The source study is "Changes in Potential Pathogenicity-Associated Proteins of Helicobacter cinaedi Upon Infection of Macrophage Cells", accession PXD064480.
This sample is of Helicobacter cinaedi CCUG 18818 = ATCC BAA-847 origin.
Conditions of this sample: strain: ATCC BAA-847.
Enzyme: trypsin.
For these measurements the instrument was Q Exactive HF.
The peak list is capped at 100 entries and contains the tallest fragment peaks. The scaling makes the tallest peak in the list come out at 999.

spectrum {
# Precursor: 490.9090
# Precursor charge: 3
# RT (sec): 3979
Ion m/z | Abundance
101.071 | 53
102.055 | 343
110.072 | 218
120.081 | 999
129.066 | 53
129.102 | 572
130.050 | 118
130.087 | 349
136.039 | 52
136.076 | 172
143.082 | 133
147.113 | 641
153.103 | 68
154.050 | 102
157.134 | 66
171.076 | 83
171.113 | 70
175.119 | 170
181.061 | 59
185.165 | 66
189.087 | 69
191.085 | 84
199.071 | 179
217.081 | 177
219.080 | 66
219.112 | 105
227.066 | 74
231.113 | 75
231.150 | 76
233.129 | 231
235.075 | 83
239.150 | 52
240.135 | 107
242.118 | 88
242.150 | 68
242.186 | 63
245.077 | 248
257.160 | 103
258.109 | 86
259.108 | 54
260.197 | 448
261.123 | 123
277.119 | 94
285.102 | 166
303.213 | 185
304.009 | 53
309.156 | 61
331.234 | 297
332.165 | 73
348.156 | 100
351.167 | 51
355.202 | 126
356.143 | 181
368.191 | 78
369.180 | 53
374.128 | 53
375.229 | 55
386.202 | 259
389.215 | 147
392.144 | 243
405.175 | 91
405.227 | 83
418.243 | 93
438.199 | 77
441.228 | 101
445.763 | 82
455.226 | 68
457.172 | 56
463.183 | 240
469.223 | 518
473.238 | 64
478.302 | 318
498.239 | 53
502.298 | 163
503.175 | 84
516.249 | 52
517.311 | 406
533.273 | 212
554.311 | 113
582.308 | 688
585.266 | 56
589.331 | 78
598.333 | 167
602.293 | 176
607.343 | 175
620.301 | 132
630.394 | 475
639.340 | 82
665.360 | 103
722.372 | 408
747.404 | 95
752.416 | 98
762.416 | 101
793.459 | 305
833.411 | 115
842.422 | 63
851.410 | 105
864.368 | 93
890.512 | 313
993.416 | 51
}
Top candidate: KQEFSEDEFAIK [very high]
Mods: none
Molecular formula: C66H99N15O23
Share of listed intensity explained: 44%
Cleavages seen: 10 of 11
Protein match: Type III restriction enzyme, res subunit (HCBAA847_2192, A0AAI8MKW2)
Taxon: Helicobacter cinaedi
Order not fixed by the main ion series: K1-Q2
Assigned peaks: y1 = 147.113, y2 = 260.197, y3 = 331.234, y4 = 478.302, y5 = 607.343, y6 = 722.372, y7 = 851.410, b2 = 257.160, b3 = 386.202, b4 = 533.273, b5 = 620.301, b7 = 864.368, b8 = 993.416, y1-H2O = 129.102, y1-NH3 = 130.087, y2-H2O = 242.186, y5-H2O = 589.331, y7-H2O = 833.411, b2-H2O = 239.150, b2-NH3 = 240.135, b2-H2O²⁺ = 120.081, b3-H2O = 368.191, b3-NH3 = 369.180, b4-NH3 = 516.249, b5-H2O = 602.293, internal-EFA = 348.156, internal-DEF = 392.144, internal-QEF = 405.175, internal-DEFA = 463.183, Q immonium = 101.071, E immonium = 102.055